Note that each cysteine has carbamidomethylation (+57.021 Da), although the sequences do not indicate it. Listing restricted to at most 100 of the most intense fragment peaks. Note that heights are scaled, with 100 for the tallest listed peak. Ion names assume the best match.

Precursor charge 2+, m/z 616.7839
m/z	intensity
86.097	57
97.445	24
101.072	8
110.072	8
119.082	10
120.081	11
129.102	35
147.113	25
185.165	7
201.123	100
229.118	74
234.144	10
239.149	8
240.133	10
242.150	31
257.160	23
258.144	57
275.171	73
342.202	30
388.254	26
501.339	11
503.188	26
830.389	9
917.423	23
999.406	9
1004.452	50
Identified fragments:
- a2, 201.123
- b2, 229.118
- imm(L/I), 86.097
- y10, 1004.452
- y1-H2O, 129.102
- y1, 147.113
- y9, 917.423
- y2, 234.144
- y8, 830.389
- b10, 999.406
Sequence: DLSSSDLSTASK + a sodium ion in place of a proton (+21.982 Da) (site open)
Confidence: toss-up
Other possibilities: none close
Observed mass: 1231.553 Da

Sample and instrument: The protease used was trypsin. The instrument in this experiment was Q Exactive Plus.